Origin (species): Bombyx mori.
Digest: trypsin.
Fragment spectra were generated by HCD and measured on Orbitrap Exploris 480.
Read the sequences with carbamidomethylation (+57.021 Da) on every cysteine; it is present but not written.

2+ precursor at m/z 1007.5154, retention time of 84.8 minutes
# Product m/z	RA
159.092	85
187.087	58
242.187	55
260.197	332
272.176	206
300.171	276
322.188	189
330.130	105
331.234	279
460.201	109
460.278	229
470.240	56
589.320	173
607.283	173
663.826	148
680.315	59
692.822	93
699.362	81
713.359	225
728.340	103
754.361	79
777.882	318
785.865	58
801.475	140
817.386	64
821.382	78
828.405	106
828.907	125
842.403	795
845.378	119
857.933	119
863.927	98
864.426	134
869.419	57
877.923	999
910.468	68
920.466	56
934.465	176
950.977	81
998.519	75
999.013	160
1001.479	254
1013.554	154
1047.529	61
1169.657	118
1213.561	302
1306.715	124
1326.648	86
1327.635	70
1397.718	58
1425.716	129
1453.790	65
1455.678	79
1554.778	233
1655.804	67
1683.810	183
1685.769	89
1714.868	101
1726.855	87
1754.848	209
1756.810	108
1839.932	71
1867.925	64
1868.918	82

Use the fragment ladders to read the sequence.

Precursor m/z = 1007.5154, charge = 2+, neutral mass = 2013.016 Da.

y-ion series, C-terminus onward, starting at 19.018 (water plus a proton):
y2 260.197: +241.179 = a gap consistent with K + L/I
y3 331.234: +71.037 = A
y4 460.278: +129.044 = E
y5 589.320: +129.042 = E
y7 801.475: +212.155 = a gap consistent with L/I + V
y9 1013.554: +212.079 = a gap consistent with D + P
y10 1169.657: +156.103 = R
y11 1306.715: +137.058 = H
y12 1453.790: +147.075 = F
y14 1714.868: +261.078 = a gap consistent with C(+57.02) + T, or M(+15.99) + N
Gap between the last y ion and the whole peptide (MH+): 299.16 = a gap consistent with L/I + W

Reading from the N-terminal end, the b series starts at a proton (1.007):
b2 300.171: +299.164 = a gap consistent with L/I + W
b3 460.201: +160.030 = C(+57.02)
b? 845.378: +385.177 = an unassigned stretch
b? 1001.479: +156.101 = R
b? 1213.561: +212.082 = a gap consistent with D + P
b? 1326.648: +113.087 = L/I
b? 1425.716: +99.068 = V
b? 1683.810: +258.094 = a gap consistent with E + E
b? 1754.848: +71.038 = A
b? 1867.925: +113.077 = L/I
(MH+ - H2O) less the final b ion: 128.09 = K

From b 460.201, y 1453.790 and the neutral mass: 101.04 = T

That gives {299.164}CTFHR{212.082}LVEEALK; these steps do not settle the rest. Any L could be I.

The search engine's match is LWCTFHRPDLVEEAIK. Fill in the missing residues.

LW weighs 299.163, for the gap of 299.164.
PD weighs 212.080, for the gap of 212.082.
Calculated mass 2013.014 Da; observed 2013.016 Da.

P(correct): 0.99
Peak assignments: 260.197 y2; 331.234 y3; 460.278 y4; 589.320 y5; 801.475 y7; 1013.554 y9; 1169.657 y10; 1306.715 y11; 1453.790 y12; 1714.868 y14; 857.933 y14++; 950.977 y15++; 300.171 b2; 460.201 b3; 845.378 b6; 1001.479 b7; 1213.561 b9; 607.283 b9++; 1326.648 b10; 663.826 b10++; 1425.716 b11; 713.359 b11++; 777.882 b12++; 1683.810 b13; 842.403 b13++; 1754.848 b14; 877.923 b14++; 1867.925 b15; 934.465 b15++; 242.187 y2-H2O; 272.176 a2; 817.386 a6; 1397.718 a11; 1655.804 a13; 1839.932 a15; 998.519 precursor-H2O++; 999.013 precursor-NH3++; 330.130 internal-EEA; 159.092 imm W; 1868.918 b15 13C